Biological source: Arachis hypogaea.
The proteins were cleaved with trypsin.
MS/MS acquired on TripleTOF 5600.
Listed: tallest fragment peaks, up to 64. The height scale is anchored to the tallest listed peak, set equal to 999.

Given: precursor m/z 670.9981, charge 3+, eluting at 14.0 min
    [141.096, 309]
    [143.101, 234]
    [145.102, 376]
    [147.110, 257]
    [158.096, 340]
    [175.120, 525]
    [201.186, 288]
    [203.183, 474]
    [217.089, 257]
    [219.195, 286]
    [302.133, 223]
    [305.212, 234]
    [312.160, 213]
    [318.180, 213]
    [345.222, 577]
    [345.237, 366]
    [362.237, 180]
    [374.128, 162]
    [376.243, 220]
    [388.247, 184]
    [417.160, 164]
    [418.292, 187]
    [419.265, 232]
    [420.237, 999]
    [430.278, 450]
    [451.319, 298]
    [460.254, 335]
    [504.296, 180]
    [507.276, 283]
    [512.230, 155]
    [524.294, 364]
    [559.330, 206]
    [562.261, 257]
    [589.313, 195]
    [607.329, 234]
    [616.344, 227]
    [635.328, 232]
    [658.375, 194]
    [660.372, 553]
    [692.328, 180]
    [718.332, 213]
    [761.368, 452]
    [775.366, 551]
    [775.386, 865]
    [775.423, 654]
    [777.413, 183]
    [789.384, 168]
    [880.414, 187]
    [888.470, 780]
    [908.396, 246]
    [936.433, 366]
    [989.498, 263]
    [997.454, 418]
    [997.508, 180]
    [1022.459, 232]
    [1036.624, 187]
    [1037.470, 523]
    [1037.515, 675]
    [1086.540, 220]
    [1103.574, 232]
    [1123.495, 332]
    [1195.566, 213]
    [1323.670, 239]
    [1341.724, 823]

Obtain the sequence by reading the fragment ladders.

The 3+ precursor at m/z 670.9981 corresponds to a neutral mass of 2009.972 Da.

With water plus a proton (19.018) as the starting point, the y ladder from the C-terminus reads:
y1 175.120: +156.102 = R
y 430.278: +255.158 = tentatively R + V, order unknown
y 559.330: +129.052 = E
y 660.372: +101.042 = T
y 775.386: +115.014 = D
y 888.470: +113.084 = L/I
y 1103.574: +215.104 = tentatively N + T, or Q + S, order unknown
MH+ exceeds the last y ion by 907.41, corresponding to a stretch of undetermined residues

b series | from N-terminus | start H+ (1.007):
b1 420.237: +419.230 = D with the terminal +304.21
b2 507.276: +87.039 = S
b3 635.328: +128.052 = Q
b 1022.459: +387.131 = a stretch of undetermined residues
b 1123.495: +101.036 = T

b 635.328 plus y 1103.574 differs from the neutral mass plus two protons by 273.09 = a stretch of undetermined residues
b 1022.459 plus y 1103.574 differs from the neutral mass plus two protons by 114.05 = N

Partial sequence: [+304.2054]-DSQ<273.09>NTLDTE<255.158>R. L is written for L/I.

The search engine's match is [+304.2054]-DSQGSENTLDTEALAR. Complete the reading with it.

Gap 273.09 -> GSE (273.096)
Gap 255.158 -> ALA (255.158)
The whole peptide comes to 2009.981 Da, against 2009.972 measured.

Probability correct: 99%
Marked peaks:
y1	175.120
TEA internal	302.133
intact tag	305.212
DTEA internal	417.160
b1	420.237
y4	430.278
b2	507.276
y5	559.330
a3	607.329
b3	635.328
y6	660.372
b5-H2O	761.368
y7	775.386
y8	888.470
b7	1022.459
y10-NH3	1086.540
y10	1103.574
b8	1123.495